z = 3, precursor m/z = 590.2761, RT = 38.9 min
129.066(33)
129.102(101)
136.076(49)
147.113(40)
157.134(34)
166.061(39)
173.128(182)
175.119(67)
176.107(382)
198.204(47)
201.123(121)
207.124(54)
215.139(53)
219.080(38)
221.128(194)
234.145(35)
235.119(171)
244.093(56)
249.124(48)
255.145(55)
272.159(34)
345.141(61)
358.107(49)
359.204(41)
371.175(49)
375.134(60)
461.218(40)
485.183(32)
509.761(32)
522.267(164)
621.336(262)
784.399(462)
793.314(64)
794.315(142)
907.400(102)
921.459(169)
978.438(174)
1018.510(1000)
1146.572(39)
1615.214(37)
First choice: FTQDMQPHYVYSPR
Assignment confidence: near certain, 99%
PTMs: none
Calculated monoisotopic mass: 1767.8039 Da
Precursor error: +1.5 ppm
Matched intensity: 62%
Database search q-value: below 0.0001
Order not shown by the fragments: F1-T2, Q3-M5, S12-P13
Assigned peaks: 175.119 y1 | 359.204 y3 | 522.267 y4 | 621.336 y5 | 784.399 y6 | 921.459 y7 | 1018.510 y8 | 509.761 y8 2+ | 1146.572 y9 | 249.124 b2 | 255.145 y2-NH3 | 221.128 a2 | 207.124 internal PH-CO | 235.119 internal PH | 244.093 internal QD | 345.141 internal TQD | 375.134 internal QDM | 136.076 Y immonium

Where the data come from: In terms of species, the sample is from Schistosoma mansoni. Experimental condition: material: esophageal fragment; time: adult, 45 days after mouse infection. Protease for the digest: trypsin.